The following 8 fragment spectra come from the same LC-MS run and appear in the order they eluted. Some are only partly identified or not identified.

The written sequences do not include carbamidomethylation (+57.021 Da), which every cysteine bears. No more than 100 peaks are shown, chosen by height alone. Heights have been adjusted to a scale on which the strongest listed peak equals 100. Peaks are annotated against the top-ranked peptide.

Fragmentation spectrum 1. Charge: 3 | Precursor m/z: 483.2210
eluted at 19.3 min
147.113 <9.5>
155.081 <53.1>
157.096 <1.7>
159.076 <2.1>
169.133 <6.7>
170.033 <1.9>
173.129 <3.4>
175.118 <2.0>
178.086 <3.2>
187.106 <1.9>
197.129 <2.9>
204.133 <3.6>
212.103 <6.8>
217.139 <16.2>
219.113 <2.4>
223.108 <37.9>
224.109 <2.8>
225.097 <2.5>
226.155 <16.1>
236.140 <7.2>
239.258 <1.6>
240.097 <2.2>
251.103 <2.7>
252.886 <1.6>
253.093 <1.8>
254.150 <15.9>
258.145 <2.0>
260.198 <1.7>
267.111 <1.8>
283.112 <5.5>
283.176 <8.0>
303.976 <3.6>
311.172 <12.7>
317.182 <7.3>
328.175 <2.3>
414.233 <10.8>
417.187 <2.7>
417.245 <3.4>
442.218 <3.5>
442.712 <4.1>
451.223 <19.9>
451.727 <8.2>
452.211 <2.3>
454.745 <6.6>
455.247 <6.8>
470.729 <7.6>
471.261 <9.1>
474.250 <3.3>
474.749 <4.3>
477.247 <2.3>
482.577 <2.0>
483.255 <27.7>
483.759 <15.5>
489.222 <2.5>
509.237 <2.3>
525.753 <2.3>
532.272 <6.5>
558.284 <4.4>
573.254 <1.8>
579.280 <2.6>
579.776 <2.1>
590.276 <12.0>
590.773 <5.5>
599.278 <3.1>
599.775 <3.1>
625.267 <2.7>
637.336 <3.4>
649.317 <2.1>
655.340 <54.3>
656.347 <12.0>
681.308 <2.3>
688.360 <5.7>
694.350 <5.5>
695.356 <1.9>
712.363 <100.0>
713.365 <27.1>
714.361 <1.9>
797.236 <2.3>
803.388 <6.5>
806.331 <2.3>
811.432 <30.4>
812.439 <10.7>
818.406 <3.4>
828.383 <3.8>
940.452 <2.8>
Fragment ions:
y1	147.11
a2	223.11
a2 isotope	224.11
b2	251.10
y4	417.25
y9(2+)	470.73
y10-18(2+)	525.75
y5	532.27
y11-18(2+)	590.28
y11-18(2+) isotope	590.77
y11(2+)	599.28
y11(2+) isotope	599.78
y7	688.36
y8	803.39
y9	940.45
Peptide: SYEQHN[+0.9840]GVDGNVK
Match probability: 80%

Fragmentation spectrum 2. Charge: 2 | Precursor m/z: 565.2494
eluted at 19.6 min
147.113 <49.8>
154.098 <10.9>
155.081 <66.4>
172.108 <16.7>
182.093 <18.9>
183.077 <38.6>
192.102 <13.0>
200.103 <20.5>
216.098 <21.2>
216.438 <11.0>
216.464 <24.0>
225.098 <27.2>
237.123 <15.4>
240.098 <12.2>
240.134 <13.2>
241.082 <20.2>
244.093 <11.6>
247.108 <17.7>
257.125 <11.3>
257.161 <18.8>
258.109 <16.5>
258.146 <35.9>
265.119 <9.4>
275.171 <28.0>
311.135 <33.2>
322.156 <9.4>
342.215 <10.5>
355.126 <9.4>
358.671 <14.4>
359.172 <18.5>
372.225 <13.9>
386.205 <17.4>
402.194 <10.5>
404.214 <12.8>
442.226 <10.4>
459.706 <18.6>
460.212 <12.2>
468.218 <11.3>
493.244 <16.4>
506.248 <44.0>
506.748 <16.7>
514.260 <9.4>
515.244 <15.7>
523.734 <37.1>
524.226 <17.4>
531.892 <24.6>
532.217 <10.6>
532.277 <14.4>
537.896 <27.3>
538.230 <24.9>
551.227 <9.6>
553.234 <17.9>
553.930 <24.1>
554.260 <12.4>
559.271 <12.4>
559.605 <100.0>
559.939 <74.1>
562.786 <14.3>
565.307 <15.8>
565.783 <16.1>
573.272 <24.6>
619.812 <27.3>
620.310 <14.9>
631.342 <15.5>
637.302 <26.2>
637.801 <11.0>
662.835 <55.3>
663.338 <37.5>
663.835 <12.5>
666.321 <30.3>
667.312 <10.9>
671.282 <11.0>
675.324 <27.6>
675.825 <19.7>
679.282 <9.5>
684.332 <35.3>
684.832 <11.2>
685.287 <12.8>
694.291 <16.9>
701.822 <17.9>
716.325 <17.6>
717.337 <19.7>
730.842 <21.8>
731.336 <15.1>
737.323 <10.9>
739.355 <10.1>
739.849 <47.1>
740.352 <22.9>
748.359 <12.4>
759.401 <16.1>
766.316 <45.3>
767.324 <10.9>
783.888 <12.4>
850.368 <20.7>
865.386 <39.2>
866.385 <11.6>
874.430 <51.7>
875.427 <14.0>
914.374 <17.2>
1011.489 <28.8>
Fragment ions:
a2	237.12
b2-18	247.11
b2	265.12
y4	551.23
y5	679.28
y6	766.32
y6 isotope	767.32
y7	865.39
y7 isotope	866.39
Peptide: YTVSQCSQ[+0.9840]R
Match probability: 75%

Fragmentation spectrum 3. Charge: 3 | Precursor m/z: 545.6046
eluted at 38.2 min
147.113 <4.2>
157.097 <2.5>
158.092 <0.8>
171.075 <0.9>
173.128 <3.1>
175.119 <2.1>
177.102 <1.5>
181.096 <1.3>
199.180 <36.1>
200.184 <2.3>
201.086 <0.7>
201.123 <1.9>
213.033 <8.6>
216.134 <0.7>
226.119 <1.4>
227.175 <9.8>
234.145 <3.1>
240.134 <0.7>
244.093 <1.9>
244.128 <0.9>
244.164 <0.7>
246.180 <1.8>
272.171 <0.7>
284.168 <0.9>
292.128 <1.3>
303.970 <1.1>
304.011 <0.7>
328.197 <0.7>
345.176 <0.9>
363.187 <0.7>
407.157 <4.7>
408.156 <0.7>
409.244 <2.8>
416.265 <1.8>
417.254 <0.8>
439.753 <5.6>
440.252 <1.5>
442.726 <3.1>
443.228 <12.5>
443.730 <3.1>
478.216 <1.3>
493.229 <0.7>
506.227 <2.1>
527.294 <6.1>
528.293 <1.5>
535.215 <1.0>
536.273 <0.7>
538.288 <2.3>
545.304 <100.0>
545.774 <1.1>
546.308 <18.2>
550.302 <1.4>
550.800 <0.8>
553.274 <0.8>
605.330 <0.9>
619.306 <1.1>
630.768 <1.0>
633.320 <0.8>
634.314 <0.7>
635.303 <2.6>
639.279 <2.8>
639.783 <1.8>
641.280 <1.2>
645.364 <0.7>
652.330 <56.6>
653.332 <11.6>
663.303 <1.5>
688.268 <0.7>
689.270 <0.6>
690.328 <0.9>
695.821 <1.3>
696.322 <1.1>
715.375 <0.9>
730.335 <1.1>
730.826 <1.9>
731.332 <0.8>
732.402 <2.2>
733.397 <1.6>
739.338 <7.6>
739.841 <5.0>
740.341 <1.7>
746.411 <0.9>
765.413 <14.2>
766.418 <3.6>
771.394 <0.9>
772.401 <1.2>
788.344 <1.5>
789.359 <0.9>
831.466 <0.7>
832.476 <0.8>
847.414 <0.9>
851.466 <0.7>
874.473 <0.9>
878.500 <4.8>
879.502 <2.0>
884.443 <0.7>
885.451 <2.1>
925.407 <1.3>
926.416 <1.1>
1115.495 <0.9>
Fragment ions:
y1	147.11
y2	284.17
b2	292.13
b3	407.16
b3 isotope	408.16
b4	535.22
y9(2+)	550.30
y9(2+) isotope	550.80
y10-18(2+)	605.33
y5	645.36
y6	746.41
y7	874.47
Peptide: YQDQPQQTFTIHK selected as M+1
Match probability: 90%
Modified residues: none; Stretches of unproven order: Y1-Q2, P5-Q6, F9-I11

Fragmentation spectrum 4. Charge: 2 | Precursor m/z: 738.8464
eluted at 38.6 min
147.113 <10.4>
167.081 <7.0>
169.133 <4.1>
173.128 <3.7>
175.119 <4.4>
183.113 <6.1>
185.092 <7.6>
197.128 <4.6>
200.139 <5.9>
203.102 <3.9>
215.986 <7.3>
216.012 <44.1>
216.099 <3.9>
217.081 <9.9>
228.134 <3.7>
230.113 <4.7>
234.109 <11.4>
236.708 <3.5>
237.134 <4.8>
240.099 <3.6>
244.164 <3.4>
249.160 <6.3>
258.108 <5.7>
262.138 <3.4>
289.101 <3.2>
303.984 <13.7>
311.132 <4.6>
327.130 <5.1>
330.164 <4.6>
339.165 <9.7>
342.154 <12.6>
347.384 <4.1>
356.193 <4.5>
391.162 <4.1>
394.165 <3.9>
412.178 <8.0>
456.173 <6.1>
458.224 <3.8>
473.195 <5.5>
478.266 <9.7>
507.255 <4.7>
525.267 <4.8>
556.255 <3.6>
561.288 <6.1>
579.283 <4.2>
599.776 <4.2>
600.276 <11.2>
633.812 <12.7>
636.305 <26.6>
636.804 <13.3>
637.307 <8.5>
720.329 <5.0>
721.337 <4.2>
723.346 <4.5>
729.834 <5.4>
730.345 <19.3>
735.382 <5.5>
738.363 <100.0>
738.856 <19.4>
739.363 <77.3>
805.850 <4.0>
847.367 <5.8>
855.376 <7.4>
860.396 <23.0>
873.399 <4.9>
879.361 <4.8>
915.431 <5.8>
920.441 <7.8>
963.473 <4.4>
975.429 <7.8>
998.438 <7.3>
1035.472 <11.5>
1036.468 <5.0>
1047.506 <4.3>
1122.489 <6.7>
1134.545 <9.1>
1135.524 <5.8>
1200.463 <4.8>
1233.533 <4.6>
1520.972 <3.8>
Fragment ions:
y1	147.11
b3	342.15
y4	478.27
b5	556.26
y11(2+)	636.31
y11(2+) isotope	636.80
y11(2+) 2nd isotope	637.31
precursor-17(2+)	729.83
y8	920.44
b9	998.44
y9	1035.47
y9 isotope	1036.47
y10	1134.55
Peptide: FGHVDQENAPSFK selected as M+1
Match probability: 90%
Modified residues: none; Stretches of unproven order: F1-G2, Q6-A9, P10-F12

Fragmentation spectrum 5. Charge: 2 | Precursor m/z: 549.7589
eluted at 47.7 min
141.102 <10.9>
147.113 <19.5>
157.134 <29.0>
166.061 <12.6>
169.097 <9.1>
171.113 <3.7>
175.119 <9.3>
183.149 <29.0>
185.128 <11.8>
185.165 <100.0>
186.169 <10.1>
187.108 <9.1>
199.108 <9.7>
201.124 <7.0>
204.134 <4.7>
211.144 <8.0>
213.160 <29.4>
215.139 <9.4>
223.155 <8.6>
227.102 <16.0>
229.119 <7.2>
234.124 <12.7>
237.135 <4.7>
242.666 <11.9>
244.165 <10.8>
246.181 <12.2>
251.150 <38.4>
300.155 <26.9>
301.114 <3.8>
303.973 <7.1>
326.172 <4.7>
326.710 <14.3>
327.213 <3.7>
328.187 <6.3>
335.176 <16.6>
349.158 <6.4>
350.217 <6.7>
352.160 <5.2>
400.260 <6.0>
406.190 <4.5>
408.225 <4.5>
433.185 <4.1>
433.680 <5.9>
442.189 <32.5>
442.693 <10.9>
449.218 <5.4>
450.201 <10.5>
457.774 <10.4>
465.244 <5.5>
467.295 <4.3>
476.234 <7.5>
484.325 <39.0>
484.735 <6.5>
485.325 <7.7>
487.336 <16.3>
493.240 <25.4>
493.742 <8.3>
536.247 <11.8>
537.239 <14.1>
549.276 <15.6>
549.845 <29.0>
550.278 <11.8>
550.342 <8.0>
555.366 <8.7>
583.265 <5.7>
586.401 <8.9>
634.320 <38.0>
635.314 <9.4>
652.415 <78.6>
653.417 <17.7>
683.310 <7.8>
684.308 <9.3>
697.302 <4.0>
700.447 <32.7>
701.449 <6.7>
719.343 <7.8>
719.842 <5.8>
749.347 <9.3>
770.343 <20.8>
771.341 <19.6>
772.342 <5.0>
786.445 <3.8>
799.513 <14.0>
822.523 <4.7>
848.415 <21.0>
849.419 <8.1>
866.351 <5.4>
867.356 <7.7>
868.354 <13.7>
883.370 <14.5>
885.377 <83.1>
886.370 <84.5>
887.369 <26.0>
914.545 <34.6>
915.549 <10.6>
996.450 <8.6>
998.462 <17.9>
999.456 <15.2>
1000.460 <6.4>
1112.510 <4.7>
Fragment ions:
y1	147.11
a2	185.17
a2 isotope	186.17
b2	213.16
b3	328.19
y3	335.18
y4	449.22
y5	536.25
y6	683.31
y6 isotope	684.31
y7	770.34
y7 isotope	771.34
y7 2nd isotope	772.34
y8-18	867.36
y8-17	868.35
y8	885.38
y9	998.46
Peptide: VLDSFSNGMK selected as M+1
Match probability: 60%
Alternatives: VLDSFSN[+0.9840]GMK (25%)
The extra dalton could be deamidation or an isotope peak.

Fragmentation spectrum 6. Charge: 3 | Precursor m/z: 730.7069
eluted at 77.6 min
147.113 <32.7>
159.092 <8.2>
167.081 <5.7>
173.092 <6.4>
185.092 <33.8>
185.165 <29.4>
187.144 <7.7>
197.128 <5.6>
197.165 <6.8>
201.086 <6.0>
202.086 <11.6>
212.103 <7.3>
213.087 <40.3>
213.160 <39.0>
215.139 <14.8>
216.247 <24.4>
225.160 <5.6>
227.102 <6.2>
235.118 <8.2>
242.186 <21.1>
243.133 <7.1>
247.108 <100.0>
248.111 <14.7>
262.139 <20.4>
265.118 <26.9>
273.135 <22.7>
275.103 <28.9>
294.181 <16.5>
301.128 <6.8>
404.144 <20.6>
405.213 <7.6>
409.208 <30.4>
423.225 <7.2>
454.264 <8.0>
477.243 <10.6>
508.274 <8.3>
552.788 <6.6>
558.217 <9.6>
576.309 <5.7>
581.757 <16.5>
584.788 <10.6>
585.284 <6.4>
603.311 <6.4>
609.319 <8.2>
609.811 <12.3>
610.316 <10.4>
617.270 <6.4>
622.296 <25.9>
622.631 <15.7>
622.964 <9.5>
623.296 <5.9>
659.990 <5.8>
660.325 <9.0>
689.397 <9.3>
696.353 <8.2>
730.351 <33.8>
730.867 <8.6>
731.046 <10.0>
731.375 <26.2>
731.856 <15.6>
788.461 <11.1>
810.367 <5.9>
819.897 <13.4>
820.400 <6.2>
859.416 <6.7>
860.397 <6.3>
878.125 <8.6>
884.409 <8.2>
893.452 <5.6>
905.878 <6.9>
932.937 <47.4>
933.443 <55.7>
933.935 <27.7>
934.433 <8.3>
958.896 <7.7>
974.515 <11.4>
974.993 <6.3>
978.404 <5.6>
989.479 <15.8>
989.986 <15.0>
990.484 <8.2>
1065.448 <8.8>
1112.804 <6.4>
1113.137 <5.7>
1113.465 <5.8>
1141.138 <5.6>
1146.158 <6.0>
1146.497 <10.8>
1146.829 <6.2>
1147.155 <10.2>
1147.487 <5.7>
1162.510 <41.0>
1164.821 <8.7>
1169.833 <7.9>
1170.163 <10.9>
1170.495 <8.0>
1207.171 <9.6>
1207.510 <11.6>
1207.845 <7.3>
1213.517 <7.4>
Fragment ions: none
Peptide: no peptide assigned

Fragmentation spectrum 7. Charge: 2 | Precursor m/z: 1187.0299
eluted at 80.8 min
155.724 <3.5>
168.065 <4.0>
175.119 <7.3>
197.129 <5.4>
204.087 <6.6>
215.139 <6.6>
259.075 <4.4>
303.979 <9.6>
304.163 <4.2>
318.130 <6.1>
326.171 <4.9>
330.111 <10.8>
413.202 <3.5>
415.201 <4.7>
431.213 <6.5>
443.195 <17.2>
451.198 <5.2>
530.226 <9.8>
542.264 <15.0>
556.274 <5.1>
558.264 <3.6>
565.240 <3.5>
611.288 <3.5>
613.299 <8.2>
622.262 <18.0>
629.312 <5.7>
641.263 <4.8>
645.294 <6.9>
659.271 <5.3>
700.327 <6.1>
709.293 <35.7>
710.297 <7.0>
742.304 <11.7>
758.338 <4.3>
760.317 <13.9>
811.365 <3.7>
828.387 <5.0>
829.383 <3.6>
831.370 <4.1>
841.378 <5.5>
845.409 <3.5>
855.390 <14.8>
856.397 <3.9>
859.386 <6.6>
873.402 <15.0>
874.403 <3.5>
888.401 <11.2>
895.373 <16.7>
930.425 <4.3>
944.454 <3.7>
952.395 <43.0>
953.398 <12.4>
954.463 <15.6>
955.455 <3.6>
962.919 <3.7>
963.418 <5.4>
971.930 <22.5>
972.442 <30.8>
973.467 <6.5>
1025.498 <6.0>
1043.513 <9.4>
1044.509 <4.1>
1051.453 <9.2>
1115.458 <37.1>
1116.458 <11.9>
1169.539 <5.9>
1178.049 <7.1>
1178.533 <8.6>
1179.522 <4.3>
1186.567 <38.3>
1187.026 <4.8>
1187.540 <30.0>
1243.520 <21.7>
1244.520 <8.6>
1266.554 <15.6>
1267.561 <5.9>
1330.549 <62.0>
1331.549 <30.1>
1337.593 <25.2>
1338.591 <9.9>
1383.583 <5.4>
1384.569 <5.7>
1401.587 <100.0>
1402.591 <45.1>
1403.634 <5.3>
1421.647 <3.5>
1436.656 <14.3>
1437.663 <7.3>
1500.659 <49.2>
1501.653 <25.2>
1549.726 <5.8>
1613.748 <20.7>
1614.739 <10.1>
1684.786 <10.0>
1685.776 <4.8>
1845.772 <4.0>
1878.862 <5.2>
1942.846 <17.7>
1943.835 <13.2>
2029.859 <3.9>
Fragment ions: none
Peptide: no confident match

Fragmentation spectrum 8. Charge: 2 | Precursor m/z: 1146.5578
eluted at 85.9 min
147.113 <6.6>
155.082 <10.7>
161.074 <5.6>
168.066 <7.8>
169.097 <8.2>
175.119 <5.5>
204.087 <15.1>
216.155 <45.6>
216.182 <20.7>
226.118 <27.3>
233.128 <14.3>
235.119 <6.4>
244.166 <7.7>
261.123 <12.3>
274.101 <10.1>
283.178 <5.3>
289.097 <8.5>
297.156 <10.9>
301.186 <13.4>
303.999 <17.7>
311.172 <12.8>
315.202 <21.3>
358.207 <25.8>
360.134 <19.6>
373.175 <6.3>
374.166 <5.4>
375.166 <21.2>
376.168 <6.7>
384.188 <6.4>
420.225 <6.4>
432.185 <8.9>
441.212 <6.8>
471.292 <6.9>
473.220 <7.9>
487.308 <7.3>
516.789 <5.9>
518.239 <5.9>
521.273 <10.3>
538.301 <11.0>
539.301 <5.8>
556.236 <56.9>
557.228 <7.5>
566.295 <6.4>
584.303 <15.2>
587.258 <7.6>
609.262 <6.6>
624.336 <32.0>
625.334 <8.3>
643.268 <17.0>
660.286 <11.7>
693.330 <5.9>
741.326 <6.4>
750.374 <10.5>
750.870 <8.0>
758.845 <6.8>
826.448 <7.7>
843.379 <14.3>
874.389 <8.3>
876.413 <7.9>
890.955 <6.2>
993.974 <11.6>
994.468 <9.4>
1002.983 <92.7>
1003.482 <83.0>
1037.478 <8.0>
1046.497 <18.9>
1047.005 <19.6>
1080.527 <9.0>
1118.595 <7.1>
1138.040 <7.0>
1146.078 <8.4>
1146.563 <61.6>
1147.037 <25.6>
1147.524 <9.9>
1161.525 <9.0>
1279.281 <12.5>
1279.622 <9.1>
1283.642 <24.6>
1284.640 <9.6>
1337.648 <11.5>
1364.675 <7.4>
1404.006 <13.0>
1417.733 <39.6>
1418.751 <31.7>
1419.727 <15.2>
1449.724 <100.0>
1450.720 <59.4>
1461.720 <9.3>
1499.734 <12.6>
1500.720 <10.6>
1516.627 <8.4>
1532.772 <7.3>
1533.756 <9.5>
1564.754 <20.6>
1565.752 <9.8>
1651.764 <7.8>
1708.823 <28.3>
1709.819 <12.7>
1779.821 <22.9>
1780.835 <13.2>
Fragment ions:
y1	175.12
b2	289.10
b3	360.13
b4	473.22
y4	487.31
b5	587.26
b7-18	741.33
b8	874.39
y13	1417.73
y14	1532.77
Peptide: CQALNTADPGSDLFSVQALQR selected as M+1
Match probability: 80%

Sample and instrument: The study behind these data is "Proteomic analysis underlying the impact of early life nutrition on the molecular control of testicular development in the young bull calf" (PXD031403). The analysed material came from Bos taurus. Holstein bull calves were fed a high or moderate plane of nutrition for the first 12 weeks of life. Testes parenchyma proteomes were compared to see how early life nutrition affects testicular development. Sample conditions: material: testes parenchyma. The proteins were cleaved with trypsin. The peptide ions were fragmented by HCD; the mass spectrometer was Q Exactive.